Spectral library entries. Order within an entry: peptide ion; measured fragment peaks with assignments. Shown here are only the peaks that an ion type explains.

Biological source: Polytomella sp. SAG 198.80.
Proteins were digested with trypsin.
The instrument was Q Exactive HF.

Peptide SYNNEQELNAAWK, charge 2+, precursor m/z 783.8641
[129.102,16] = y1-H2O
[130.087,4] = y1-NH3
[136.076,15] = immonium Y
[147.113,16] = y1
[159.092,6] = immonium W
[223.108,75] = a2
[251.103,15] = b2
[257.126,7] = int(NAA)
[299.170,6] = int(LNA)
[316.168,10] = y2-NH3
[333.192,47] = y2
[358.135,11] = int(NNE)
[404.230,35] = y3
[475.268,22] = y4
[589.309,69] = y5
[608.234,17] = b5
[702.389,96] = y6
[831.429,69] = y7
[942.466,100] = y8-NH3
[959.488,64] = y8
[1088.540,57] = y9
How sure: 99%